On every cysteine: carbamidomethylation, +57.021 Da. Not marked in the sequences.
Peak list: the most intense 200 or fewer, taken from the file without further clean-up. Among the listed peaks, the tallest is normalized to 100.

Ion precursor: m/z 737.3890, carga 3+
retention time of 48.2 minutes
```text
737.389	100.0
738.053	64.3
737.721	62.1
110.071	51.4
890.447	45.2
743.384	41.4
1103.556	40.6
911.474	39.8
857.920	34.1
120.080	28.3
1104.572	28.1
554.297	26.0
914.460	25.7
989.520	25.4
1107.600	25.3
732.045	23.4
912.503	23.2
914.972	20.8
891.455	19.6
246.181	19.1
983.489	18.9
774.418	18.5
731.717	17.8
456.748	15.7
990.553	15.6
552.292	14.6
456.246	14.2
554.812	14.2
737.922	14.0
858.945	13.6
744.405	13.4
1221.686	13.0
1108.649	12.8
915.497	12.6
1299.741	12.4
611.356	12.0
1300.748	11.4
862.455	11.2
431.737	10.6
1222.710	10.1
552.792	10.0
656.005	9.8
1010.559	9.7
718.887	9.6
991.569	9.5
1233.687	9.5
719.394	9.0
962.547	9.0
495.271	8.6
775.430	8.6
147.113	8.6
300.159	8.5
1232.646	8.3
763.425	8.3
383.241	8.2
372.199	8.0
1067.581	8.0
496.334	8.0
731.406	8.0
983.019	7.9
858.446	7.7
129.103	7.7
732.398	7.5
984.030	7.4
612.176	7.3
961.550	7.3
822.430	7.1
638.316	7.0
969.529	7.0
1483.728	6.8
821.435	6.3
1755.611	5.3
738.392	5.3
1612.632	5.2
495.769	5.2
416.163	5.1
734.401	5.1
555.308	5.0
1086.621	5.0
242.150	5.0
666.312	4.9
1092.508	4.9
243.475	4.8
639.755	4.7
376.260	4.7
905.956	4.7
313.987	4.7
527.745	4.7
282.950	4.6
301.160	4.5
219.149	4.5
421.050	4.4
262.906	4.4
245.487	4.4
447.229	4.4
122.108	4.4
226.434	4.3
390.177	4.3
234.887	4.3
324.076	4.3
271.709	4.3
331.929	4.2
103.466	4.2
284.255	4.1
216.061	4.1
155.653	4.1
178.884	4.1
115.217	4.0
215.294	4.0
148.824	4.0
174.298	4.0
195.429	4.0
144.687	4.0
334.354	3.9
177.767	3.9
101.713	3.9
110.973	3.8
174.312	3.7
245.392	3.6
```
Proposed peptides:
1. NFRLPDFVNPVHYDLHVK, very high
Mods: none; Calculated mass: 2209.1433 Da; Precursor mass error: +0.9 ppm; Share of listed intensity explained: 60%; Protein: Glutamyl aminopeptidase (ENPEP, Q07075); Residues: 90-107; Taxon: Homo sapiens; Residues whose order the peaks leave open: N1-D6
Ions assigned: H immonium at 110.07, F immonium at 120.08, y(1)-H2O at 129.10, y(1) at 147.11, y(2) at 246.18, b(6)^2+ at 372.20, y(3) at 383.24, y(7)-H2O^2+ at 447.23, y(7)^2+ at 456.25, y(7)^2+ M+1 at 456.75, b(8)^2+ at 495.27, b(8)^2+ M+1 at 495.77, y(4) at 496.33, b(9)^2+ at 552.29, b(9)^2+ M+1 at 552.79, y(9)^2+ at 554.30, y(5) at 611.36, b(12)^2+ at 718.89, b(12)^2+ M+1 at 719.39, prec-NH3^3+ at 731.72, prec-NH3^3+ M+1 at 732.05, y(12)^2+ at 734.40, prec^3+ at 737.39, prec^3+ M+1 at 737.72, prec^3+ M+2 at 738.05, prec^3+ M+3 at 738.39, b(6) at 743.38, y(6) at 774.42, b(14)^2+ at 857.92, a(7) at 862.46, b(7) at 890.45, b(7) M+1 at 891.46, b(15)-NH3^2+ at 905.96, y(7) at 911.47, b(15)^2+ at 914.46, b(8) at 989.52, y(8) at 1010.56, b(9) at 1103.56, y(9) at 1107.60

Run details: The sample analysed here came from Homo sapiens. Digestion enzyme: trypsin. Peptides were fragmented with HCD.